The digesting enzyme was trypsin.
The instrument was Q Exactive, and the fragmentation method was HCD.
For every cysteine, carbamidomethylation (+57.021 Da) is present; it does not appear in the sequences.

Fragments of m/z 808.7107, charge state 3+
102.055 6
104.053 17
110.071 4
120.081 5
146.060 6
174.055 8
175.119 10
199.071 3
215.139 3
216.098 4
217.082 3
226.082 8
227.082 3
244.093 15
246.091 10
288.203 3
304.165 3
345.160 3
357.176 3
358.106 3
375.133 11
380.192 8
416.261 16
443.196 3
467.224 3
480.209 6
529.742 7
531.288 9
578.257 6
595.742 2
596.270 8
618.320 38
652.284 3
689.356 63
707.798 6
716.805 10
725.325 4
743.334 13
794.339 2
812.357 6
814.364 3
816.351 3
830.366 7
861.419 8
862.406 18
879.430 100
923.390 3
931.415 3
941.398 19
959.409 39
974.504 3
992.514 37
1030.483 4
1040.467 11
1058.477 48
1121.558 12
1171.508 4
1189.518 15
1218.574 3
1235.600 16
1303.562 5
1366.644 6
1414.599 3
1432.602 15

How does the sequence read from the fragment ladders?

In neutral form, the 3+ precursor at m/z 808.7107 has a mass of 2423.110 Da.

From a start of water plus a proton (19.018), the y ions read from the C-terminal end:
y1 175.119: +156.101 = R
y2 288.203: +113.084 = L/I
y3 416.261: +128.058 = Q
y4 531.288: +115.027 = D
y5 618.320: +87.032 = S
y6 689.356: +71.036 = A
y7 879.430: +190.074 = W(+3.99)
y8 992.514: +113.084 = L/I
y9 1121.558: +129.044 = E
y10 1235.600: +114.042 = N
y11 1366.644: +131.044 = M
Gap from the last y ion to MH+: 1057.47 = a gap, left open

Take a proton (1.007) as the start and read the b series from the N-terminus:
b 380.192: +379.185 = a gap, left open
b 467.224: +87.032 = S
b 596.270: +129.046 = E
b 743.334: +147.064 = F
b 830.366: +87.032 = S
b 959.409: +129.043 = E
b 1058.477: +99.068 = V
b 1189.518: +131.041 = M
b 1303.562: +114.044 = N
b 1432.602: +129.040 = E

The steps fix {379.185}SEFSEVMNELW[Trp->Kynurenin]ASDQLR, where a mass stands for residues that they leave open. L stands for leucine or isoleucine, which have the same mass.

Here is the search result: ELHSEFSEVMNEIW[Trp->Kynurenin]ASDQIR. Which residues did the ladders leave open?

379.185: ELH, 379.186 by calculation
Calculated mass 2423.106 Da; observed 2423.110 Da.

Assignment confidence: 90%
Annotation: {"y1": 175.119, "y2": 288.203, "y3": 416.261, "y4": 531.288, "y5": 618.320, "y6": 689.356, "y7": 879.430, "y8": 992.514, "y9": 1121.558, "y10": 1235.600, "y11": 1366.644, "b3": 380.192, "b4": 467.224, "b5": 596.270, "b6": 743.334, "b7": 830.366, "b8": 959.409, "b8++": 480.209, "b9": 1058.477, "b9++": 529.742, "b10": 1189.518, "b11": 1303.562, "b11++": 652.284, "b12": 1432.602, "b12++": 716.805, "y7-H2O": 861.419, "y7-NH3": 862.406, "y8-H2O": 974.504, "y10-NH3": 1218.574, "b5-H2O": 578.257, "b6-H2O": 725.325, "b7-H2O": 812.357, "b8-H2O": 941.398, "b9-H2O": 1040.467, "b10-H2O": 1171.508, "b12-H2O": 1414.599, "b12-H2O++": 707.798, "a1": 102.055, "a2": 215.139, "a8": 931.415, "a9": 1030.483, "internal SE-H2O": 199.071, "internal NE-CO": 216.098, "internal SE": 217.082, "internal NE-H2O": 226.082, "internal NE": 244.093, "internal MN": 246.091, "internal IW[Trp->Kynurenin]": 304.165, "internal VMN": 345.160, "internal NEI": 357.176, "internal MNE": 375.133, "M immonium": 104.053, "H immonium": 110.071, "F immonium": 120.081}